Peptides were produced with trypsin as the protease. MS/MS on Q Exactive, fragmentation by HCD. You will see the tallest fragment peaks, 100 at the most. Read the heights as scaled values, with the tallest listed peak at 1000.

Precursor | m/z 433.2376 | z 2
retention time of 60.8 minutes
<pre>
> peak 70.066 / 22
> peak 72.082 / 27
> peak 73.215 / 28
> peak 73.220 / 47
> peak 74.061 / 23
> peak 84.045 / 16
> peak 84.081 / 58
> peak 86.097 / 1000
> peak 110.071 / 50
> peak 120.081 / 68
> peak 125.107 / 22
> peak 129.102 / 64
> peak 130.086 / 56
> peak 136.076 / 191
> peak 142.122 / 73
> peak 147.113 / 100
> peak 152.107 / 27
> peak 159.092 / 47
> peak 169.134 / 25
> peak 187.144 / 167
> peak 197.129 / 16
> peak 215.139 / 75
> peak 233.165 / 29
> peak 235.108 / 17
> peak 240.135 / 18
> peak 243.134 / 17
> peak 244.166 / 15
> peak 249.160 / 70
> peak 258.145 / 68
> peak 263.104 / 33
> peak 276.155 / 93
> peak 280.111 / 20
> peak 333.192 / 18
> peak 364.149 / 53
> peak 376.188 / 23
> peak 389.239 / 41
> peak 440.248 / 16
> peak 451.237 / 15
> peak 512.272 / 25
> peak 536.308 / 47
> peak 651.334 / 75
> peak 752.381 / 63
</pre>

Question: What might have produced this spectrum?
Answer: LTDFIEK
Estimated confidence: 99%
Other candidates: none close

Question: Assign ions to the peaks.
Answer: y(1) at 147.113 | y(2) at 276.155 | y(3) at 389.239 | y(4) at 536.308 | y(5) at 651.334 | y(6) at 752.381 | b(2) at 215.139 | y(1)-18 at 129.102 | y(1)-17 at 130.086 | y(2)-18 at 258.145 | b(2)-18 at 197.129 | a(2) at 187.144 | int DF-28 at 235.108 | int IE at 243.134 | int DF at 263.104 | int TDF at 364.149 | int DFI at 376.188 | immonium T at 74.061 | immonium E-18 at 84.045 | immonium K-17 at 84.081 | immonium L/I at 86.097 | immonium F at 120.081

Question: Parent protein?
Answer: RNA helicase (NEMVEDRAFT_v1g88129, A7RNU5), residues 90 to 96 (other genes whose proteins hold it: 1).